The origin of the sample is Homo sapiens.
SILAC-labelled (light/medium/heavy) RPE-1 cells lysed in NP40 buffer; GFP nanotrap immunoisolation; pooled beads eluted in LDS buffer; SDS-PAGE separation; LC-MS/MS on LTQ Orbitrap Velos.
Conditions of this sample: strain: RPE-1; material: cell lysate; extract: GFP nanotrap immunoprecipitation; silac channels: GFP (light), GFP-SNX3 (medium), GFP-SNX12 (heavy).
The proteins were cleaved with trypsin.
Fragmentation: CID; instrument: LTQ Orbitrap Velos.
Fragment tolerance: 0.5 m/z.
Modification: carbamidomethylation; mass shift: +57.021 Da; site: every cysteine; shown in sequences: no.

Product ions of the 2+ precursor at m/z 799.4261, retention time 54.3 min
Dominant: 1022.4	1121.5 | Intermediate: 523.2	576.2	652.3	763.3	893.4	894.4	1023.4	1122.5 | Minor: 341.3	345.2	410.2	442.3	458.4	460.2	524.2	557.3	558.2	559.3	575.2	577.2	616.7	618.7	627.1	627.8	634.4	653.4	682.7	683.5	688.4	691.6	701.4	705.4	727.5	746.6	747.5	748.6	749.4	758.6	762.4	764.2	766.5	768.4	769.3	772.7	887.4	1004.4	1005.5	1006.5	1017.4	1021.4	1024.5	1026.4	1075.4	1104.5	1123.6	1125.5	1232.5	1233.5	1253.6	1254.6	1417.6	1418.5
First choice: TNEK(+4.03)VELQELNDR(+6.02) - firm
Modified residues: a SILAC label on K4 and a heavy SILAC label on R13 | Calculated monoisotopic mass: 1596.8352 Da | Intensity explained: 71% | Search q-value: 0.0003
Annotated peaks:
  410.2 y3
  523.2 y4
  652.3 y5
  893.4 y7
  1022.4 y8
  1121.5 y9
  1253.6 y10
  627.1 y10 2+
  345.2 b3
  576.2 b5
  705.4 b6
  1075.4 b9
  1417.6 b12
  763.3 y6-NH3
  1004.4 y8-H2O
  1104.5 y9-NH3
  460.2 b4-NH3
  558.2 b5-H2O
  524.2 y4 13C
  577.2 b5 13C
  653.4 y5 13C
  764.2 y6-NH3 13C
  894.4 y7 13C
  1005.5 y8-H2O 13C
  1023.4 y8 13C
  1122.5 y9 13C
  1254.6 y10 13C
  1418.5 b12 13C